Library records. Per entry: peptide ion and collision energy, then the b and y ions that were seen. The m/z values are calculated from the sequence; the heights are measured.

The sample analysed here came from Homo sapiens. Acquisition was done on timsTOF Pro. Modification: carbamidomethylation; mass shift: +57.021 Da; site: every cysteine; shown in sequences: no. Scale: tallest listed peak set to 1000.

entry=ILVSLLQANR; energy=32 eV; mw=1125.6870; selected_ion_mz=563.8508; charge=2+
#mass/charge|RelativeIntensity|assignment
1013.610|383|y9
900.526|546|y8
801.458|1000|y7
767.503|181|b7
714.426|438|y6
601.342|950|y5
488.258|539|y4
413.276|227|b4
360.199|179|y3
326.244|209|b3
227.175|429|b2
//

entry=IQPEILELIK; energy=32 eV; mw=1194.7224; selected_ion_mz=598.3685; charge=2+
#mass/charge|RelativeIntensity|assignment
1082.646|686|y9
954.587|577|y8
857.534|759|y7
728.492|628|y6
581.329|606|b5
502.324|628|y4
242.150|1000|b2
//

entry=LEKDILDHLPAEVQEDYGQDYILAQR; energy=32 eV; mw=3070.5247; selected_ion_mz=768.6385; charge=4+
#mass/charge|RelativeIntensity|assignment
1374.726|216|b12
1293.645|554|y22²⁺
1293.124|297|b22²⁺
1245.684|279|b11
1237.103|45|y21²⁺
1236.582|351|b21²⁺
1226.616|248|y10
1155.050|514|b20²⁺
1097.537|496|b19²⁺
1077.594|234|b9
1063.553|437|y9
1033.507|369|b18²⁺
1006.532|351|y8
1004.997|41|b17²⁺
997.976|518|y17²⁺
964.510|577|b8
923.465|81|b16²⁺
878.473|806|y7
865.952|662|b15²⁺
827.451|171|b7
801.430|585|b14²⁺
763.446|478|y6
737.401|266|b13²⁺
687.867|585|b12²⁺
623.346|369|b11²⁺
600.383|698|y5
599.340|329|b5
539.301|644|b9²⁺
503.769|239|y8²⁺
487.299|1000|y4
374.215|500|y3
303.178|392|y2
//

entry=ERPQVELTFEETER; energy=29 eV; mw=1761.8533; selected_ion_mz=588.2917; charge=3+
#mass/charge|RelativeIntensity|assignment
1100.573|124|b9
1024.495|562|y8
953.505|459|b8
911.411|227|y7
852.457|557|b7
810.363|816|y6
739.373|335|b6
739.362|470|y12²⁺
663.294|1000|y5
610.331|384|b5
534.252|59|y4
512.751|487|y8²⁺
511.262|454|b4
477.256|492|b8²⁺
405.209|681|y3
//

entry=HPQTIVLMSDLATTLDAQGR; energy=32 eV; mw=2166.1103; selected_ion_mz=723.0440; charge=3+
#mass/charge|RelativeIntensity|assignment
1491.747|260|y14
1306.682|249|b12
1247.623|223|y12
1235.645|231|b11
1160.591|121|y11
1122.561|190|b10
1045.564|330|y10
932.480|282|y9
920.502|278|b8
861.442|374|y8
789.462|780|b7
760.395|410|y7
746.377|238|y14²⁺
676.378|242|b6
659.347|1000|y6
653.845|293|b12²⁺
618.326|374|b11²⁺
577.309|161|b5
561.784|505|b10²⁺
546.263|315|y5
504.271|414|b9²⁺
464.225|820|b4
431.236|275|y4
431.225|216|y8²⁺
360.199|333|y3
//

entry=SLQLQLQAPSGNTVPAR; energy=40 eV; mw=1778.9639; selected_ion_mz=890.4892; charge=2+
#mass/charge|RelativeIntensity|assignment
1210.654|306|y12
1097.570|194|y11
969.511|729|y10
898.474|388|y9
882.504|577|b8
811.467|306|b7
801.421|535|y8
714.389|624|y7
683.409|359|b6
657.368|800|y6
570.325|912|b5
442.277|1000|y4
442.266|488|b4
343.209|494|y3
329.182|418|b3
//

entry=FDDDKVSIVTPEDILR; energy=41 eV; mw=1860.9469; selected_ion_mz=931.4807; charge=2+
#mass/charge|RelativeIntensity|assignment
1142.642|1000|y10
1055.609|181|y9
1019.504|707|b9
942.525|836|y8
920.436|604|b8
843.457|854|y7
807.352|535|b7
742.409|776|y6
720.320|828|b6
516.314|776|y4
493.157|336|b4
//

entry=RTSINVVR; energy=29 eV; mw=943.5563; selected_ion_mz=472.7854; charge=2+
#mass/charge|RelativeIntensity|assignment
788.462|711|y7
770.452|651|b7
687.415|1000|y6
671.383|474|b6
600.383|437|y5
572.315|670|b5
487.299|525|y4
458.272|488|b4
345.188|423|b3
//

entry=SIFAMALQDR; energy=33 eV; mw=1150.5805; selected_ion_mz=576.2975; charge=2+
#mass/charge|RelativeIntensity|assignment
951.472|922|y8
804.403|542|y7
734.391|184|b7
733.366|508|y6
602.326|1000|y5
531.289|604|y4
418.204|458|y3
348.192|559|b3
//

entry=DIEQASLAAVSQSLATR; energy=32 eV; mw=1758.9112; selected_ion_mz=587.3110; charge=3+
#mass/charge|RelativeIntensity|assignment
1116.637|242|y11
1003.553|353|y10
932.516|386|y9
899.447|621|b9
861.479|366|y8
828.410|588|b8
762.410|614|y7
757.373|797|b7
675.378|399|y6
644.289|425|b6
557.257|751|b5
547.320|1000|y5
486.219|471|b4
460.288|392|y4
358.161|353|b3
//

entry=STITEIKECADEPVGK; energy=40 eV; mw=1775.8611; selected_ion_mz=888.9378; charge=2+
#mass/charge|RelativeIntensity|assignment
1377.620|252|b12
1374.657|521|y12
1245.614|724|y11
1133.551|350|b10
1132.530|805|y10
1004.435|439|y9
773.440|1000|b7
715.362|708|y7
645.345|708|b6
644.325|659|y6
532.261|431|b5
403.219|610|b4
400.255|463|y4
//

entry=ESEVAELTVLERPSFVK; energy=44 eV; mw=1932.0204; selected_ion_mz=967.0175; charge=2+
#mass/charge|RelativeIntensity|assignment
1288.762|1000|y11
1175.678|798|y10
975.562|236|y8
862.478|686|y7
859.404|742|b8
758.357|944|b7
733.436|641|y6
577.334|742|y5
445.193|798|b4
346.124|955|b3
246.181|832|y2
//

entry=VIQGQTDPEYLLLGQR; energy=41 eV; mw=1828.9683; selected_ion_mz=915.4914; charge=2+
#mass/charge|RelativeIntensity|assignment
1489.765|406|y13
1432.743|659|y12
1304.684|439|y11
1244.616|358|b11
1203.637|537|y10
1131.532|480|b10
1088.610|488|y9
991.557|333|y8
862.515|415|y7
742.373|821|b7
699.451|545|y6
627.346|333|b6
586.367|415|y5
526.298|846|b5
473.283|1000|y4
398.240|756|b4
360.199|748|y3
341.218|455|b3
//